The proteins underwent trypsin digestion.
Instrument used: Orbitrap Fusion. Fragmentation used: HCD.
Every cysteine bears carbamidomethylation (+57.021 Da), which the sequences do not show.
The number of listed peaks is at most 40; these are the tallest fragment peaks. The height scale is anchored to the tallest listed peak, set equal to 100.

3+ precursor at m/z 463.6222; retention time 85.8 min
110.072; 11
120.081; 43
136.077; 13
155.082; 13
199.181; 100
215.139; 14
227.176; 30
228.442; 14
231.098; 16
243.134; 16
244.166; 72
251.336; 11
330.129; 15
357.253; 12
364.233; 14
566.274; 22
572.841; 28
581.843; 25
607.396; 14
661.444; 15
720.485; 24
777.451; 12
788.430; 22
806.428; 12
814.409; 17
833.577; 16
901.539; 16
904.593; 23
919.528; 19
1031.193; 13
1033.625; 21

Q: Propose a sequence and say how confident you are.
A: LLEEALLHLLPK
Conf.: 0.99

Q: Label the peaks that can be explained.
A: y2 +PK (244.166); y3 +L (357.253); y5 +HL (607.396); y6 +L (720.485); y7 +L (833.577); y8 +A (904.593); y9 +E (1033.625); y10^2 +E (581.843); b2 +LL (227.176); b8 (919.528); y10-18^2 (572.841); a2 (199.181); internal LE-28 (215.139); internal LE (243.134); internal EEA (330.129); internal LLH (364.233); imm H (110.072)

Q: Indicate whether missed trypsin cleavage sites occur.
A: No site was missed.

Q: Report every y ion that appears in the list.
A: y2, y3, y5, y6, y7, y8, y9 and y10.